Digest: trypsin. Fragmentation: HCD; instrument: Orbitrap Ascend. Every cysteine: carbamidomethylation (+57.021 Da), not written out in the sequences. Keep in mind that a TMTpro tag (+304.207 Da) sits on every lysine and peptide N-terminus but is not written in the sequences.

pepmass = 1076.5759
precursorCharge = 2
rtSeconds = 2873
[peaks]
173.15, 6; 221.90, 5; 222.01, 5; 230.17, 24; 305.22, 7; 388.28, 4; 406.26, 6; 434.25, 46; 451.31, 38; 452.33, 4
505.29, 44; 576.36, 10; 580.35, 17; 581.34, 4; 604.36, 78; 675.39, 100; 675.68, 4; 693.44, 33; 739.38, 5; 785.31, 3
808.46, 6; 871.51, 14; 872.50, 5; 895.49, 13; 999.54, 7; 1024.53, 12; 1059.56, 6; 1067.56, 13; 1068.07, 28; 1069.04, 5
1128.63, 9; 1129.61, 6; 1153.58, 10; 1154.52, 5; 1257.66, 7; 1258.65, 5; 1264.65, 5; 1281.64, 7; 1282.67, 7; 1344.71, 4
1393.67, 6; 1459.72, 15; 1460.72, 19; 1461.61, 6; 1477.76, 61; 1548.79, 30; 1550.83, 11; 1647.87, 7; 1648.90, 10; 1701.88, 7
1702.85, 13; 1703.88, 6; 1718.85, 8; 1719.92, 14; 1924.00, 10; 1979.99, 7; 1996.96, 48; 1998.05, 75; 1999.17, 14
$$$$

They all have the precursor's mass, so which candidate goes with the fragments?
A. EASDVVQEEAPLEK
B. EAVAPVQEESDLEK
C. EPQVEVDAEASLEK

Option B, EAVAPVQEESDLEK.

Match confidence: near certain
Explained peaks: 406.26 a1 | 434.25 b1 | 451.31 y1 | 505.29 b2 | 576.36 a3 | 580.35 y2 | 604.36 b3 | 675.39 b4 | 693.44 y3 | 739.38 y10 2+ | 808.46 y4 | 871.51 b6 | 895.49 y5 | 1024.53 y6 | 1067.56 precursor-H2O 2+ | 1068.07 precursor-NH3 2+ | 1128.63 b8 | 1153.58 y7 | 1257.66 b9 | 1281.64 y8 | 1344.71 b10 | 1459.72 b11 | 1460.72 y10-NH3 | 1477.76 y10 | 1548.79 y11 | 1647.87 y12 | 1701.88 b13